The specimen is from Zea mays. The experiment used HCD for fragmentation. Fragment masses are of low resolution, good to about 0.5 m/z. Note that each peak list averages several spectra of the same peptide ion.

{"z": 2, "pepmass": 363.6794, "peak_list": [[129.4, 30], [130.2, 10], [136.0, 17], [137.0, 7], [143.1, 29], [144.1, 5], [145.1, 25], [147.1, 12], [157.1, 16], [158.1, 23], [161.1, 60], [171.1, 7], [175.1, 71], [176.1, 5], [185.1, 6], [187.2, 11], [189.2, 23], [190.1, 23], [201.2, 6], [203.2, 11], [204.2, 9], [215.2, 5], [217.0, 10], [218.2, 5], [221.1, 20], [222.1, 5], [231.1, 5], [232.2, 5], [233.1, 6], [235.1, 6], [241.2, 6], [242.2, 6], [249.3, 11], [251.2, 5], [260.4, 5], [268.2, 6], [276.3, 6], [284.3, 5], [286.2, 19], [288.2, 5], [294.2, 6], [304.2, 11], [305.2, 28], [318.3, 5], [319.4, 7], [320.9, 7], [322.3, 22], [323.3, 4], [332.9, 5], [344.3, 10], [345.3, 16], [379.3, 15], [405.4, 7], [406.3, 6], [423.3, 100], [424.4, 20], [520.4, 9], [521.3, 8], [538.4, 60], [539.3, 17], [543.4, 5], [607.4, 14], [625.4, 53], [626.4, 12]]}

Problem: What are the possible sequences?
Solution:
1. TTTTTTT, probability 98%

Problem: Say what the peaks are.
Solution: y4+ (423.3) | a2+ (175.1) | y6+ (625.4) | y3+ (322.3) | y2+ (221.1) | y4+ isotope (424.4) | b3-H2O+ (286.2) | b6+ (607.4) | y6+ isotope (626.4) | b2+ (203.2) | b3+ (304.2) | b2-H2O+ (185.1) | a3+ (276.3)